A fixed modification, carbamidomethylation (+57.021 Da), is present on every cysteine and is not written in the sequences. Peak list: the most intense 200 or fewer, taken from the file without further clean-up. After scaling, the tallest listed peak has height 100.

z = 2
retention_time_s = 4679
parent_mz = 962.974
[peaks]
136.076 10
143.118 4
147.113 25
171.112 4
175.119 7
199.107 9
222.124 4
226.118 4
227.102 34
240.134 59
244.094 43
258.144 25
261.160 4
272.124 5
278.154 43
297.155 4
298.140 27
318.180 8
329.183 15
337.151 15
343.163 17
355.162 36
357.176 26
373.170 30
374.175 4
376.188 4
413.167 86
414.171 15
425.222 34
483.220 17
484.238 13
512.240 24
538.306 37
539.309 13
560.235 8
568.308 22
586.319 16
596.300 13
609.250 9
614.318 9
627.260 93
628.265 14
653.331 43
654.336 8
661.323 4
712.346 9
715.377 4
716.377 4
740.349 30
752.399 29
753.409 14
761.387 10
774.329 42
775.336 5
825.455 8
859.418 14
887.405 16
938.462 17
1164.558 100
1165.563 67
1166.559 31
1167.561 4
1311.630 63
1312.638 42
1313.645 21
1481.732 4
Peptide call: EKDAGIFPEADVDLFMK
Match confidence: 99%
Modified residues: none; Elemental formula: C87H133N19O28S; Calculated monoisotopic mass: 1923.9288 Da; Matched intensity: 80%; Bond coverage: 12 of 16; Order not fixed by the main ion series: E1-K2, G5-I6, P8-E9, A10-D11
Annotation:
internal GI-CO	143.118
y1	147.113
internal GI	171.112
internal PE-CO	199.107
internal PE	227.102
b2-H2O	240.134
internal DAG	244.094
b2	258.144
internal IF	261.160
y2	278.154
internal PEA	298.140
internal GIF	318.180
b3-H2O	355.162
internal DAGI	357.176
b3	373.170
b3 isotope	374.175
internal DLF	376.188
internal PEAD	413.167
internal PEAD isotope	414.171
y3	425.222
b5-H2O	483.220
y4	538.306
y4 isotope	539.309
a6	586.319
b6-H2O	596.300
b6	614.318
internal PEADVD	627.260
internal PEADVD isotope	628.265
y5	653.331
y5 isotope	654.336
y6	752.399
y6 isotope	753.409
b7	761.387
y8	938.462
y10	1164.558
y10 isotope	1165.563
y10 2nd isotope	1166.559
y10 3rd isotope	1167.561
y11	1311.630
y11 isotope	1312.638
y11 2nd isotope	1313.645
y13	1481.732

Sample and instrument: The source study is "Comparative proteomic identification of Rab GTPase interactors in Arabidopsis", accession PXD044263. Sample origin: Arabidopsis thaliana. Sample details: strain: Col-0; material: roots; treatment: naphthyl acetic acid; dose: 5 µM; time: 3 days after treatment (17 days growth); medium: 0.3x Murashige and Skoog, 1% sucrose, liquid; extract: anti-GFP co-immunoprecipitation of crosslinked microsomes. Cleavage enzyme: trypsin. Run on Q Exactive.